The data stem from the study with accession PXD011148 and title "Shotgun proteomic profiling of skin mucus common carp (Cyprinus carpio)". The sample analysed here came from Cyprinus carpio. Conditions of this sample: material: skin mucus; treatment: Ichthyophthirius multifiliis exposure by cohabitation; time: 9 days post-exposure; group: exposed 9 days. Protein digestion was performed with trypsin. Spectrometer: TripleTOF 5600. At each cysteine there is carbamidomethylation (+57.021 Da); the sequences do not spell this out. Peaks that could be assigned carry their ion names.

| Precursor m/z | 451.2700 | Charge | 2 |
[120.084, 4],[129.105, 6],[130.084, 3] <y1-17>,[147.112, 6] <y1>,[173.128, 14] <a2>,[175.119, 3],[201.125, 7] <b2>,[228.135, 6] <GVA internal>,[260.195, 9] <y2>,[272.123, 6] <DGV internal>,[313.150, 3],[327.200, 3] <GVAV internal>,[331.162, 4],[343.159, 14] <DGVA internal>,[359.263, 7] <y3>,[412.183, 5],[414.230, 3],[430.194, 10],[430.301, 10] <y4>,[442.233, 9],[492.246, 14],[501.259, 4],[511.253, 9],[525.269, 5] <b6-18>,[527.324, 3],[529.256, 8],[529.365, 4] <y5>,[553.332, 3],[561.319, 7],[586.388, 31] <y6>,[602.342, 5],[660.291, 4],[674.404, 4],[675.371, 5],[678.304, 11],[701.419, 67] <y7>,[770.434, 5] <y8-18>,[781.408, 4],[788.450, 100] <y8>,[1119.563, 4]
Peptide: LSDGVAVIK [confident]
Mods: none
Formula: C40H72N10O13
Theoretical neutral mass: 900.5280 Da
Mass error: -2.9 ppm
Bond coverage: 8 of 8
Observed mass: 900.525 Da
Order not shown by the fragments: none